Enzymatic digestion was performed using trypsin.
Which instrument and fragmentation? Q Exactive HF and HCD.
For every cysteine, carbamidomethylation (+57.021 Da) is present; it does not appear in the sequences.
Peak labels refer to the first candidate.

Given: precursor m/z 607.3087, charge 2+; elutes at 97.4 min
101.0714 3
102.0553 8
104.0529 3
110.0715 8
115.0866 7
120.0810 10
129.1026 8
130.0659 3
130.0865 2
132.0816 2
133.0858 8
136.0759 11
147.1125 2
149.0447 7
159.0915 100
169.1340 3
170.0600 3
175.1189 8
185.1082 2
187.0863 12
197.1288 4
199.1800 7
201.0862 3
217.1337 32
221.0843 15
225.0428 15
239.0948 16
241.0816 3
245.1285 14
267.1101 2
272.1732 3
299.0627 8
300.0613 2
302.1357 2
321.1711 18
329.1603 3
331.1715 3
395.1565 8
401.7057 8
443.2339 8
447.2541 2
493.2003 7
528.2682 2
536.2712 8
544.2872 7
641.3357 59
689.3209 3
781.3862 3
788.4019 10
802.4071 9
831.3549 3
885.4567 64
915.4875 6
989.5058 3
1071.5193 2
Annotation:
mz,ion
272.17,y2
443.23,y4
544.29,y5
641.34,y6
321.17,y6 2+
788.40,y7
885.46,y8
536.27,y9 2+
329.16,b3
115.09,a2
217.13,int. PF-CO
245.13,int. PF
120.08,imm. F
159.09,imm. W
Candidates:
* AAWPFPTGNRP - near certain
Modifications: none
Bonds covered: 7 of 10
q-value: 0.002
Specificity: one end was not made by the enzyme
Residues whose order the peaks leave open: G8-N9, R10-P11